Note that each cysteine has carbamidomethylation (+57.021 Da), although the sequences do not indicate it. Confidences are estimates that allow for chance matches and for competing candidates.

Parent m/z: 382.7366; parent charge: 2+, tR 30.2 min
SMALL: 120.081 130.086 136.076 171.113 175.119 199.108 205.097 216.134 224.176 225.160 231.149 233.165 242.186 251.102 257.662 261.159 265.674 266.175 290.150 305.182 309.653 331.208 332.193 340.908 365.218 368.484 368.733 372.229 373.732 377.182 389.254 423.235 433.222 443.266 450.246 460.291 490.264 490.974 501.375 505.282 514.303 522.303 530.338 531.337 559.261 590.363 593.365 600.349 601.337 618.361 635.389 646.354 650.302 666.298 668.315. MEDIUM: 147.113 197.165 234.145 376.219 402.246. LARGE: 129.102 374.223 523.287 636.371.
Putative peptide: KLFAASK
Probability: 0.99
Modifications: none
Molecular formula: C36H61N9O9
Precursor mass error: -0.8 ppm
Backbone bonds with an ion: 6 of 6
Ions assigned:
y1	147.113
y2	234.145
y3	305.182
y4	376.219
y5	523.287
y6	636.371
b2	242.186
b3	389.254
b4	460.291
b6	618.361
y1-H2O	129.102
y1-NH3	130.086
y2-H2O	216.134
y5-H2O	505.282
b2-H2O	224.176
b2-NH3	225.160
b3-NH3	372.229
b4-NH3	443.266
b5-NH3	514.303
b6-H2O	600.349
b6-NH3	601.337
a6	590.363
prec-H2O^2	373.732
prec-NH3^2	374.223
LF-CO internal	233.165
LF internal	261.159
FAA internal	290.150
FAAS internal	377.182
imm F	120.081

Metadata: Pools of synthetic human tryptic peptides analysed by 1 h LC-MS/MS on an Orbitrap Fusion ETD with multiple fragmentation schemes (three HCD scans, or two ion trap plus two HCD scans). Sample details: run type: standard. The spectra were recorded with HCD fragmentation. These are synthetic peptides, not a digest.